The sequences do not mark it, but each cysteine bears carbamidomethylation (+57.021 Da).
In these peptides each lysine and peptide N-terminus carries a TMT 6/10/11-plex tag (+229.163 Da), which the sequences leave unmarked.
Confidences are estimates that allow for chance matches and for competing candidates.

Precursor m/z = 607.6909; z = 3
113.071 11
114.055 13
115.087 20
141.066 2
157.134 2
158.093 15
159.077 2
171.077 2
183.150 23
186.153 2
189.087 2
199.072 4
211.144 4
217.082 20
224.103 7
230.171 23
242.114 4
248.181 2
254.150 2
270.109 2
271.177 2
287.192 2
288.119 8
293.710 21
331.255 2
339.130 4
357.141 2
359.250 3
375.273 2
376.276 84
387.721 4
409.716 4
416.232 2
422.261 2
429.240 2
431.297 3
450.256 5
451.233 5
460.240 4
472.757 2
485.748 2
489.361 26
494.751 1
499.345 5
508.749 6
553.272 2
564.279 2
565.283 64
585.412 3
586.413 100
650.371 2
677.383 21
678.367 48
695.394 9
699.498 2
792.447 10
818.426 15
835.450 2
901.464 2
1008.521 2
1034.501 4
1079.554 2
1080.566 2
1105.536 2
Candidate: GYDLR[Deamidated]TDAIPIK - strong, 90%
Molecular formula: C77[13C]8H139N17[15N]2O24
Share of listed intensity explained: 73%
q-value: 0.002
Protein: Nebulin (Neb, A0A571BF58)
Taxon: Mus musculus
Observed mass: 1820.051 Da
Stretches of unproven order: T6-A8
Identified fragments:
int IP-CO: 183.150
int TD-CO: 189.087
int TD-H2O: 199.072
int IP: 211.144
int TD: 217.082
tag ion: 230.171
int TDA-H2O: 270.109
int LR[Deamidated]: 271.177
b1: 287.192
int TDA: 288.119
y3++: 293.710
y1-NH3: 359.250
y1: 376.276
b5-NH3++: 409.716
a2: 422.261
b2: 450.256
b6-NH3++: 460.240
y2: 489.361
b8-NH3++: 553.272
b3: 565.283
y3: 586.413
a4: 650.371
b4: 678.367
y4: 699.498
b5-NH3: 818.426
b5: 835.450
b7-NH3: 1034.501
b8-NH3: 1105.536

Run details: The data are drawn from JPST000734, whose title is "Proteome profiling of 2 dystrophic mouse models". The material is from Mus musculus. The sample: strain: C57BL/6 background; material: tibialis anterior muscle; health: mixed: healthy and Duchenne muscular dystrophy models; time: 80 weeks of age; multiplexed genotypes: wild type, mdx, mdx52 (3 mice each); fraction: IEF fraction 27. Enzymatic digestion was performed using trypsin. Setup: Q Exactive, HCD.